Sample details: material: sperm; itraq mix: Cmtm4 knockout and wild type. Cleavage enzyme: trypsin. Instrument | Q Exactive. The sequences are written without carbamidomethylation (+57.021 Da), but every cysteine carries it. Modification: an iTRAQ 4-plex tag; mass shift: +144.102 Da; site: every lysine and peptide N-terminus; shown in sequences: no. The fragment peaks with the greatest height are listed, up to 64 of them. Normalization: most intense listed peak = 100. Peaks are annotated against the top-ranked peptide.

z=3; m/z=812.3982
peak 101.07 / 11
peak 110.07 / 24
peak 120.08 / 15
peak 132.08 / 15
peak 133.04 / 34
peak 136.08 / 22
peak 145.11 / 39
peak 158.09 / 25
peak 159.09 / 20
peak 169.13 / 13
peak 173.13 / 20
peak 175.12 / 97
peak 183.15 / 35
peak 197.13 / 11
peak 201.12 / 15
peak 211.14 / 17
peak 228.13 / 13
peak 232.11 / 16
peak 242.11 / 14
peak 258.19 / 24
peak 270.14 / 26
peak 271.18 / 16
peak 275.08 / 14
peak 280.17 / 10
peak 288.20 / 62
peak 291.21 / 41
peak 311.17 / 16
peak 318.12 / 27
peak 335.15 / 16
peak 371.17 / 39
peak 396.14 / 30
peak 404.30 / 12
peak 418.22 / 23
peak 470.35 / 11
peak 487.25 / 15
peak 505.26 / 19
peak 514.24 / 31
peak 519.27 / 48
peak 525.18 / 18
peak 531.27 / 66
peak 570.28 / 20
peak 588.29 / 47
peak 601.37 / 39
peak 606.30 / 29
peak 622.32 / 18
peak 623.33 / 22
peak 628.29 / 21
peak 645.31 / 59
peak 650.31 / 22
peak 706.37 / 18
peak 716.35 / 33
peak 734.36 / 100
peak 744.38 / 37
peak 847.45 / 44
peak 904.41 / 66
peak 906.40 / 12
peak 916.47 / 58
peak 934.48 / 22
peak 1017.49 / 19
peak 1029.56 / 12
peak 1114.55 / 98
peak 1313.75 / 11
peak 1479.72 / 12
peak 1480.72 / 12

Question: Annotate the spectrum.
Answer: 734.36 b5, 1114.55 y9, 175.12 y1, 904.41 y7, 531.27 y4, 645.31 y5, 916.47 b7-18, 588.29 b4-18, 847.45 b6, 145.11 cleaved tag, 371.17 int(CPL), 744.38 y6, 183.15 int(PL-28), 133.04 imm. C(cam), 716.35 b5-18, 514.24 y4-17, 606.30 b4, 318.12 y2-17, 158.09 y1-17, 258.19 b1, 418.22 b2, 934.48 b7, 628.29 y5-17, 173.13 int(LS-28), 505.26 b3, 1017.49 y8, 706.37 a5, 211.14 int(PL), 335.15 y2, 311.17 int(VNP), 201.12 int(LS), 487.25 b3-18, 275.08 int(NC), 228.13 int(LN), 169.13 int(PV-28), 1029.56 b8-18, 197.13 int(PV), 101.07 imm. Q

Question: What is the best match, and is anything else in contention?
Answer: LCSTQLSLNCPLCVNPVCR
Estimated probability: 0.99
Close rivals: none

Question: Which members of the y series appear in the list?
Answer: y1, y2, y4, y5, y6, y7, y8 and y9.

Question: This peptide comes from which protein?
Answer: Ferrochelatase, mitochondrial (Fech, P22315), residues 393 to 411.

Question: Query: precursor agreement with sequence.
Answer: Calculated m/z: 812.3976; error: +0.7 ppm.

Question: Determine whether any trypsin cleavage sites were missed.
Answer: No.